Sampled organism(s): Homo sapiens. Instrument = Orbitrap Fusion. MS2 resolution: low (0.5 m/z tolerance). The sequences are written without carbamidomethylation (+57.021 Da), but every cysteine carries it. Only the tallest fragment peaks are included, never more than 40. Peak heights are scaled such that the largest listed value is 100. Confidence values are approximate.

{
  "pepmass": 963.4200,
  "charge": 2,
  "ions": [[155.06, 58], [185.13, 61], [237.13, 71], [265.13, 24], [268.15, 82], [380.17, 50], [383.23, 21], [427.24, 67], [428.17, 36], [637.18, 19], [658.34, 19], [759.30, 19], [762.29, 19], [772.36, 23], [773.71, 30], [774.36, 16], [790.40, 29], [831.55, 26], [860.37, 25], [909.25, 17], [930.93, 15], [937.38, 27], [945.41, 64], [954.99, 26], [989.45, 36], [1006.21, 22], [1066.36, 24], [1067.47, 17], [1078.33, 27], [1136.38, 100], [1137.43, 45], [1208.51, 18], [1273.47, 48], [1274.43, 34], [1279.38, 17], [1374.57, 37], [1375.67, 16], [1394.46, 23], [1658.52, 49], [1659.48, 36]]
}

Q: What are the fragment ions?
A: 155.06 = y1 | 237.13 = a2 | 265.13 = b2 | 268.15 = y2 | 380.17 = b3 | 383.23 = y3 | 637.18 = y10++ | 658.34 = y5 | 759.30 = y6 | 762.29 = a7 | 772.36 = b7-H2O or b13++ | 773.71 = y13++ | 790.40 = b7 | 831.55 = y14++ | 860.37 = y7 | 937.38 = b8 | 989.45 = y8 | 1066.36 = b9 | 1067.47 = b9 M+1 | 1136.38 = y9 | 1137.43 = y9 M+1 | 1273.47 = y10 | 1274.43 = y10 M+1 | 1374.57 = y11 | 1375.67 = y11 M+1 | 1658.52 = b14 | 1659.48 = b14 M+1

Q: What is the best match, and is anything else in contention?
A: TYDATTHFETTCDDIK(+8) 99%

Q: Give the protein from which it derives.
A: Rab GDP dissociation inhibitor beta (GDI2, P50395), residues 403 to 418.